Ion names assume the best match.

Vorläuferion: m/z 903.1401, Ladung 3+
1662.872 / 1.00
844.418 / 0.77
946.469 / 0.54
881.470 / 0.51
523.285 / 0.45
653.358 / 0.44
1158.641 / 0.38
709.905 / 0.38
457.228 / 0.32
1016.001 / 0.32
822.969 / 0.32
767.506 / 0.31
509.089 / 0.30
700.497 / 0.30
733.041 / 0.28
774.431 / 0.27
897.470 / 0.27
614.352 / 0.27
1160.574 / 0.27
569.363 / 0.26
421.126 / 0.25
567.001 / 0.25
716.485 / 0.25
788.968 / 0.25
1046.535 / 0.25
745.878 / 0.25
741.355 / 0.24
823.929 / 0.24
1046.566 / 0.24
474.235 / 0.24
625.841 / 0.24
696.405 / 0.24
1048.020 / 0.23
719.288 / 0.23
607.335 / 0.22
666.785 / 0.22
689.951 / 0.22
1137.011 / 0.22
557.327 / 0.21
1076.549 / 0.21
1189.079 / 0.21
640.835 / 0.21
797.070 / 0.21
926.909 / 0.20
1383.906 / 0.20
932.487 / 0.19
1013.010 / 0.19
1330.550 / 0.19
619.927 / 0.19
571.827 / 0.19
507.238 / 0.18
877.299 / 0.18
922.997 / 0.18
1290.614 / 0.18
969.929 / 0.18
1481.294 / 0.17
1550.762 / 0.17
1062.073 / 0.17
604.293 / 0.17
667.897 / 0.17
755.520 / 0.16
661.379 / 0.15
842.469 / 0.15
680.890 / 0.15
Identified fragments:
| m/z | ion |
|---|---|
| 557.327 | y5 |
| 614.352 | y6 |
| 946.469 | y9 |
| 1160.574 | y11 |
| 607.335 | b5 |
| 523.285 | b9++ |
| 1158.641 | b10 |
| 653.358 | b11++ |
| 709.905 | b12++ |
| 774.431 | b13++ |
| 1662.872 | b14 |
| 881.470 | b15++ |
| 1189.079 | b21++ |
| 922.997 | b16-H2O++ |
| 897.470 | p-NH3+++ |
| 457.228 | internal LEDV |
Candidates, best first:
1) WLAVHPQNVIFLEDVTC[+57.0215]AGPEALK (0.90)
Precursor error: +5.4 ppm
Matched intensity: 35%
Backbone bonds with an ion: 11 of 23
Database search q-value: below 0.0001
From protein: LRRCT domain-containing protein (A0A8D0CR31)
Measured neutral mass: 2706.398 Da

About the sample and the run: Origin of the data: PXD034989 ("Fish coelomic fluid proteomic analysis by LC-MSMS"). Enzymatic digestion was performed using trypsin. Instrument used: timsTOF Pro.